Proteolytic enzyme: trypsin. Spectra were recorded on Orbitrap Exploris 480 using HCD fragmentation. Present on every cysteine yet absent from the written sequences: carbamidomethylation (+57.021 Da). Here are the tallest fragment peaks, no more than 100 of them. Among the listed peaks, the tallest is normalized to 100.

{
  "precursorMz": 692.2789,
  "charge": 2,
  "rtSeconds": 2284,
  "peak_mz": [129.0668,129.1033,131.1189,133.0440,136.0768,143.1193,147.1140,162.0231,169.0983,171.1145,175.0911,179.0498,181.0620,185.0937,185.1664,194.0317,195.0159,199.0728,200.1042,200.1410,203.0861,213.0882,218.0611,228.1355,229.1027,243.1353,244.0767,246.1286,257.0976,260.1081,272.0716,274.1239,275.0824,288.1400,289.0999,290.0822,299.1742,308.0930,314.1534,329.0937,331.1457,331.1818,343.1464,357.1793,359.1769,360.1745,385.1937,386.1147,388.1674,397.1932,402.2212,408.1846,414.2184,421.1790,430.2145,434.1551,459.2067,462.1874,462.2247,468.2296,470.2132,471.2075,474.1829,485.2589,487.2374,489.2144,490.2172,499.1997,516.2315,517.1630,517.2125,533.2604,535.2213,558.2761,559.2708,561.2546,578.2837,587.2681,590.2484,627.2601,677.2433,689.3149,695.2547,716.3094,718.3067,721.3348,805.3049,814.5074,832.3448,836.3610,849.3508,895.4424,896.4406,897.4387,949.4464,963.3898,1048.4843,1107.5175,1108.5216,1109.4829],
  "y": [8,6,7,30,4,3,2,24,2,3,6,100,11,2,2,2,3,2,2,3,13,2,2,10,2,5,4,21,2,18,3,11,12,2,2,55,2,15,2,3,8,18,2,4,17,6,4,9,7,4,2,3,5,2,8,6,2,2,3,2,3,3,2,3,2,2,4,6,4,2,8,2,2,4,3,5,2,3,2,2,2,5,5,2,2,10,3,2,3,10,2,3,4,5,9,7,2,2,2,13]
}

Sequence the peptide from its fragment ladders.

With m/z 692.2789 and charge 2+, the precursor has a neutral mass of 1382.543 Da.

y ladder, starting at 19.018 for water plus a proton, read from the C-terminus:
y1 179.0498: +160.0320 = C(+57.02)
y2 308.0930: +129.0432 = E
y3 421.1790: +113.0860 = L/I
y 535.2213: +114.0423 = a mass that would fit N, or G + G
y 695.2547: +160.0334 = C(+57.02)
MH+ exceeds the last y ion by 688.30, corresponding to a gap of unknown composition

The b ladder begins at 1.007 (a proton) and is read from the N-terminus:
b2 203.0861: +202.0788 = a mass that would fit A + M, or D + S, or T + T
b3 260.1081: +57.0220 = G
b4 359.1769: +99.0688 = V
b5 490.2172: +131.0403 = M
b6 561.2546: +71.0374 = A
b7 689.3149: +128.0603 = Q
b8 849.3508: +160.0359 = C(+57.02)
b 963.3898: +114.0390 = a mass that would fit N, or G + G
From the final b ion to the whole peptide (MH+ minus water): 402.15 = a gap of unknown composition

These steps get as far as [202.0788]GVMAQC[114.0390]LEC, leaving the gaps open. I and L are not distinguished.

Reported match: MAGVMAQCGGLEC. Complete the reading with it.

MA weighs 202.078, for the gap of 202.0788.
GG weighs 114.043, for the gap of 114.0390.
Total: 1382.545 Da calculated, 1382.543 Da from the precursor.

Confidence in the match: firm
Labelled peaks:
133.0440 immonium C(cam)
175.0911 a2
179.0498 y1
203.0861 b2
228.1355 internal-AGV
260.1081 b3
275.0824 internal-CGG
288.1400 internal-GVM
290.0822 y2-H2O
308.0930 y2
331.1457 internal-MAQ
331.1818 a4
357.1793 internal-GGLE
359.1769 b4
388.1674 internal-CGGL
421.1790 y3
430.2145 internal-VMAQ
462.2247 a5
490.2172 b5
517.2125 y5-H2O
533.2604 a6
535.2213 y5
561.2546 b6
677.2433 y6-H2O
689.3149 b7
695.2547 y6
805.3049 y7-H2O
849.3508 b8
963.3898 b10